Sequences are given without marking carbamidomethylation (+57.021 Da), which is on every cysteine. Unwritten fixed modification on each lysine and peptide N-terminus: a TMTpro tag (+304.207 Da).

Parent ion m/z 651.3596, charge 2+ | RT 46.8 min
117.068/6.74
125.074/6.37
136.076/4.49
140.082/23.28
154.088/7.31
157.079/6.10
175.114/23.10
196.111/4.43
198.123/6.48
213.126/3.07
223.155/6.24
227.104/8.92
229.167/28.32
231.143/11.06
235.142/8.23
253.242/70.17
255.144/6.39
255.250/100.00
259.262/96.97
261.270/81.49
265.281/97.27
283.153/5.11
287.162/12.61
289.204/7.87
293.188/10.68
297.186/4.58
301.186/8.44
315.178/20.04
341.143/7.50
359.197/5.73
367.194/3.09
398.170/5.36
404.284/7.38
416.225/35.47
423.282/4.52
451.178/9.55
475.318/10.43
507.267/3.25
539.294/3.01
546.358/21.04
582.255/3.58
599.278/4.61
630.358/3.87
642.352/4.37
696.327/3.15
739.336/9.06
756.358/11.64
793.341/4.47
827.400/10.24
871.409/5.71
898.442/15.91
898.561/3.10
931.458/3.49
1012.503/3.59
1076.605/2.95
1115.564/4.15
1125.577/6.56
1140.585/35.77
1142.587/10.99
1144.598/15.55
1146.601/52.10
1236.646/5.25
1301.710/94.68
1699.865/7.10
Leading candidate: VAAPQDGSPR
ID confidence: 90%
Other possibilities: -
PTMs: only the fixed ones
Elemental formula: C49[13C]7H93N15[15N]2O18
Calculated monoisotopic mass: 1300.7060 Da
Error: -1.0 ppm
Explained intensity: 21%
Source protein: Steroid receptor RNA activator 1 (Sra1, G3I585)
Organism: Cricetulus griseus
Stretches of unproven order: P4-D6, S8-R10
Ions assigned: y3 (359.197); y4 (416.225); y7 (756.358); y8 (827.400); y9 (898.442); b1 (404.284); b2 (475.318); b3 (546.358); y2-NH3 (255.144); y7-NH3 (739.336); precursor-H2O^2 (642.352); precursor (1301.710)

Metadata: The sample is from Cricetulus griseus. Recorded for this sample: run type: fraction series; strain: CHO-K1 GS; material: cells; extract: tryptic peptides, high pH reversed-phase fraction; fraction: fraction 2. The enzyme used for digestion was trypsin. The experiment used timsTOF Pro as its mass spectrometer.